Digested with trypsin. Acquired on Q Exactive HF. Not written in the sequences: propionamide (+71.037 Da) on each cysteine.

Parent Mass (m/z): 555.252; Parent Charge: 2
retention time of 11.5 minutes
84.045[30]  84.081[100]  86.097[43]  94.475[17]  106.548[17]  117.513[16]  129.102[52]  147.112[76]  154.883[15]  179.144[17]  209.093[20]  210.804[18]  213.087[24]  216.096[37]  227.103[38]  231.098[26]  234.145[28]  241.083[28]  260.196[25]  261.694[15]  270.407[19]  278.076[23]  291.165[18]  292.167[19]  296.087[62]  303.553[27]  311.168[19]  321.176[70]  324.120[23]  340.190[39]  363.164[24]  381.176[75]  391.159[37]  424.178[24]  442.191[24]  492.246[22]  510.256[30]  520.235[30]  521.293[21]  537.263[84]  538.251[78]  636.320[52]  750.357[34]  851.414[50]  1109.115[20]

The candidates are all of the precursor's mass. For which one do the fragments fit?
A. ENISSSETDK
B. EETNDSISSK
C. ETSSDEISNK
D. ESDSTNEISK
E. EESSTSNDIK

Choice B (EETNDSISSK).

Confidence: high, 99%
Marked peaks:
m/z 84.081: imm. K-NH3
m/z 147.112: y1
m/z 321.176: y3
m/z 129.102: y1-H2O
m/z 636.320: y6
m/z 851.414: y8
m/z 86.097: imm. L/I
m/z 750.357: y7
m/z 84.045: imm. E-H2O
m/z 241.083: b2-H2O
m/z 234.145: y2
m/z 231.098: a2
m/z 521.293: y5